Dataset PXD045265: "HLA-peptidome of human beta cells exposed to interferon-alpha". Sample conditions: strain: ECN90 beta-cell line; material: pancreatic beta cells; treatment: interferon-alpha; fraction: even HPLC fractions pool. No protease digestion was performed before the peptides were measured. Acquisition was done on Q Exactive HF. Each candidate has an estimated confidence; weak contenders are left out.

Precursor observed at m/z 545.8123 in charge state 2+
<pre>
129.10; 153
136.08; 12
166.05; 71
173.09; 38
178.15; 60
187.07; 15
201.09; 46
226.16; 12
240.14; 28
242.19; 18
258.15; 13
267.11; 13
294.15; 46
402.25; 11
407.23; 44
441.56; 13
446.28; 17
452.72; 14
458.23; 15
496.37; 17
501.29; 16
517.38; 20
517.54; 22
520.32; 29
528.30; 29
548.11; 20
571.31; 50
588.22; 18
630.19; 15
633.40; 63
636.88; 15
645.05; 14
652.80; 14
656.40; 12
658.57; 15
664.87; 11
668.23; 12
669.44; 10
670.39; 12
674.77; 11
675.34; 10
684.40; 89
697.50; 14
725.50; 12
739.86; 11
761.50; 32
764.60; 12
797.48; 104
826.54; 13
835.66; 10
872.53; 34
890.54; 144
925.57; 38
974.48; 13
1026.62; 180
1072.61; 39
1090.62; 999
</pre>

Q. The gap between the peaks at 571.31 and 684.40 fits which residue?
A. Difference 113.09, in line with leucine or isoleucine (L/I) (residue mass 113.08).

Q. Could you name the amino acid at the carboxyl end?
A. M = methionine.

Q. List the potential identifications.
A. AEEKLILKM[+15.9949], near certain, 99%

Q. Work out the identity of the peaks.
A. 166.05 [y1] | 173.09 [a2] | 201.09 [b2] | 294.15 [y2] | 407.23 [y3] | 458.23 [b4] | 501.29 [y8-H2O++] | 520.32 [y4] | 571.31 [b5] | 633.40 [y5] | 656.40 [a6] | 684.40 [b6] | 697.50 [y6-CH4SO] | 761.50 [y6] | 797.48 [b7] | 826.54 [y7-CH4SO] | 872.53 [y7-H2O] | 890.54 [y7] | 925.57 [b8] | 1090.62 [precursor]

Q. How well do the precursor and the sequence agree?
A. theoretical_mz=545.8125; error=-0.3 ppm.

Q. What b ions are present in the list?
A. b2, b4, b5, b6, b7 and b8.

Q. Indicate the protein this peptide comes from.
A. Stathmin-2 (STMN2, Q93045), residues 131 to 139.